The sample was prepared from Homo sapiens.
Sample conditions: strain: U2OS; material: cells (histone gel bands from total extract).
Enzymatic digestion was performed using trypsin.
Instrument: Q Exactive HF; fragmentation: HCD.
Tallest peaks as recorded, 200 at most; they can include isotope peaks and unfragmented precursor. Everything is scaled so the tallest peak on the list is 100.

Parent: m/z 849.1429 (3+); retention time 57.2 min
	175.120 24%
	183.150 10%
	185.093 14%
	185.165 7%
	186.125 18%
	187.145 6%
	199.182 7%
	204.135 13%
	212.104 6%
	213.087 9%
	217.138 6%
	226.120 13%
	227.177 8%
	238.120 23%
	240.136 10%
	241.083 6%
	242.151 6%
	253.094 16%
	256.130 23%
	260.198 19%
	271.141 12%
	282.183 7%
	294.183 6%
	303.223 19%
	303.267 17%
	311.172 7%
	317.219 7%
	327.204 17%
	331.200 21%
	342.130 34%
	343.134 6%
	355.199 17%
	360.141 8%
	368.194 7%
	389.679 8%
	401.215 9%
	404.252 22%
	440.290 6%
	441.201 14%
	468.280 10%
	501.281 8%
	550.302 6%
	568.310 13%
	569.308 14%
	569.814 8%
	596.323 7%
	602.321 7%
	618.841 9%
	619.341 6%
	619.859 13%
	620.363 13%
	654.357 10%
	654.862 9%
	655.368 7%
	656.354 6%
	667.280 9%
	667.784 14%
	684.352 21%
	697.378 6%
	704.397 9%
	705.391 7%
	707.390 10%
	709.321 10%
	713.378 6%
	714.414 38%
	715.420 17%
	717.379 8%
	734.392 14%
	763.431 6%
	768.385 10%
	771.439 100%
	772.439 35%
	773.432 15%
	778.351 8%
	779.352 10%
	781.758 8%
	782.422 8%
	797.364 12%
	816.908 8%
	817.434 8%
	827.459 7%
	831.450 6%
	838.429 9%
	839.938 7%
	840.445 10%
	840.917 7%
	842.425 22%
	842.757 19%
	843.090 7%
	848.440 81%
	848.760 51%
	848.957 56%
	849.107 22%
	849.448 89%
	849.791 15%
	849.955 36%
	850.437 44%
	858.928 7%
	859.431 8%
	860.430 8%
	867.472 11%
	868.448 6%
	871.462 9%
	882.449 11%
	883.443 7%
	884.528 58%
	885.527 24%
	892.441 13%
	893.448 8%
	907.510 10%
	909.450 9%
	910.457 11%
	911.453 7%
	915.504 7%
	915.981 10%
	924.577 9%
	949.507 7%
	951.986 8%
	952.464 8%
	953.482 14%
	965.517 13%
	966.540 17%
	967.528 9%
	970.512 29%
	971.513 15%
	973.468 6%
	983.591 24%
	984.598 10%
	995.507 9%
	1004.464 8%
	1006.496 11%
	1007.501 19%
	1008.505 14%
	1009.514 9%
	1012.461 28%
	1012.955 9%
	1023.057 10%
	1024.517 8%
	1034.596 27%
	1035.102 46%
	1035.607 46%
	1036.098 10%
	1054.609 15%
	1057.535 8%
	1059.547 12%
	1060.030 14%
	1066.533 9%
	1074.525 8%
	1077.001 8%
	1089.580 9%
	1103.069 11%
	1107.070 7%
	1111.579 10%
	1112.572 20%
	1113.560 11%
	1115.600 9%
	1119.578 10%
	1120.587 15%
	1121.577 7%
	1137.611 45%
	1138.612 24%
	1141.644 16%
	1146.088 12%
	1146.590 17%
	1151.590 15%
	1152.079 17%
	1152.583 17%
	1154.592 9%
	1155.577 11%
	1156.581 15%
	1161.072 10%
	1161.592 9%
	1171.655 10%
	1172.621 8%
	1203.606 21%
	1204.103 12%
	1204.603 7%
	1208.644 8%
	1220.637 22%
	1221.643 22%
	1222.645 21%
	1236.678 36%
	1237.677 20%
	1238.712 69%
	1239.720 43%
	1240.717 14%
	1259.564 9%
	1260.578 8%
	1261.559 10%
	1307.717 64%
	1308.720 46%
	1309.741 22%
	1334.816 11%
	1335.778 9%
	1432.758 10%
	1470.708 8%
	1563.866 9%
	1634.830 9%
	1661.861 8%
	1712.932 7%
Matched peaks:
- y2-H2O, 186.13
- y2, 204.14
- internal APS-H2O, 238.12
- internal APS, 256.13
- b3, 271.14
- internal PNV, 311.17
- y3, 317.22
- internal VAPS, 355.20
- internal GPNV, 368.19
- y4, 404.25
- internal PSAVL, 468.28
- internal PNVSIG, 568.31
- b10²⁺, 569.31
- b10²⁺+i, 569.81
- b11²⁺, 618.84
- b11²⁺+i, 619.34
- y13²⁺, 619.86
- y13²⁺+i, 620.36
- b12²⁺, 654.36
- b12²⁺+i, 654.86
- b12²⁺+2i, 655.37
- a6, 656.35
- b6, 684.35
- y7, 714.41
- y7+i, 715.42
- y8, 771.44
- y8+i, 772.44
- b16²⁺, 831.45
- b8, 882.45
- y9, 884.53
- y9+i, 885.53
- b18-H2O²⁺, 907.51
- b9, 953.48
- y10, 983.59
- y10+i, 984.60
- b10-NH3, 1120.59
- b10, 1137.61
- b10+i, 1138.61
- y12, 1141.64
- b23²⁺, 1171.66
- b11, 1236.68
- b11+i, 1237.68
- y13, 1238.71
- y13+i, 1239.72
- y13+2i, 1240.72
- b12, 1307.72
- b12+i, 1308.72
- y14, 1309.74
Top candidate: GNVYIHPTAK(+56.03)VAPSAVLGPNVSIGK, 90%
Calculated monoisotopic mass: 2544.4064 Da
Precursor mass error: +0.2 ppm
Share of listed intensity explained: 34%
Observed mass: 2544.407 Da
Residues the ladder does not order: G1-V3, Y4-H6, P7-T8, S14-A15, P19-V21, G24-K25